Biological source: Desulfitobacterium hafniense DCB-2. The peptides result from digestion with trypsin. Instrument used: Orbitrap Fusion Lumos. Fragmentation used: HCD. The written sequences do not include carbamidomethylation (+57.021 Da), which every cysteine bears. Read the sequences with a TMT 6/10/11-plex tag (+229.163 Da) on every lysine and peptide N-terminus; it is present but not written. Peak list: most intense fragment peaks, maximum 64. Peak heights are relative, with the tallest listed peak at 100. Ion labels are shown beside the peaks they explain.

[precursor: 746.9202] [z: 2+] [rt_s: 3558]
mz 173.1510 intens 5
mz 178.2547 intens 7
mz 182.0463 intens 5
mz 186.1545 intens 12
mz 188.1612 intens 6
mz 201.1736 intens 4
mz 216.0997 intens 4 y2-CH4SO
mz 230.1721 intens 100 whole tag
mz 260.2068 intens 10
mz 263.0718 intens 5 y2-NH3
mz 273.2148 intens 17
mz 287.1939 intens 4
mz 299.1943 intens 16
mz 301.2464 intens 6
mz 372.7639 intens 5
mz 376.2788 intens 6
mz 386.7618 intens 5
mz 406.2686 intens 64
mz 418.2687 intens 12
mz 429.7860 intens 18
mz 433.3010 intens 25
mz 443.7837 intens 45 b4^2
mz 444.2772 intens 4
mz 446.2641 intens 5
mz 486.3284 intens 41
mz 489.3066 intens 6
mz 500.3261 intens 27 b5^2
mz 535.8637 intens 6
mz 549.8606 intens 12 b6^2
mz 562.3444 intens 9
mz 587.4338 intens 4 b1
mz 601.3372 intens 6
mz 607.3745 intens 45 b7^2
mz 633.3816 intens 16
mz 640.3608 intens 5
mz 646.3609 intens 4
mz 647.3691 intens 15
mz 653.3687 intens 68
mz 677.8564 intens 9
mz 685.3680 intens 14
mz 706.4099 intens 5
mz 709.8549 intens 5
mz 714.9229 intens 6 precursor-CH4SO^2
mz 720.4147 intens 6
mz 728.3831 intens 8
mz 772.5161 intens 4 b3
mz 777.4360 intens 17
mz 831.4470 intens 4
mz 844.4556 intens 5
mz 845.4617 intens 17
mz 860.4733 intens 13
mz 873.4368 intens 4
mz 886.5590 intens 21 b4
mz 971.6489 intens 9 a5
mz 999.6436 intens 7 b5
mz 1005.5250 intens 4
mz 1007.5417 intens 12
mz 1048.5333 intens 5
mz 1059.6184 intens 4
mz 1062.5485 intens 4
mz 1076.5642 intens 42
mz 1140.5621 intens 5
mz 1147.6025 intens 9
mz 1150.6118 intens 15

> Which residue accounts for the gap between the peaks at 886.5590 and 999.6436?
A difference of 113.0846 is observed; it matches leucine or isoleucine (L/I), residue mass 113.0841.

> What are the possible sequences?
  KGQNIVDM(+15.99)N (confidence 98%)

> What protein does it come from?
Pyruvate:ferredoxin oxidoreductase (Dhaf_0054, B8FY18), residues 591 to 599.

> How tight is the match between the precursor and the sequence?
We calculate m/z 746.9133, so the error is +9.2 ppm.

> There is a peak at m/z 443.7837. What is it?
At m/z 443.7837 the ion is b4^2, which denotes the first 4 residues (KGQN), charge 2+.

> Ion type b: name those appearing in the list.
b1, b3, b4, b5, b6 and b7.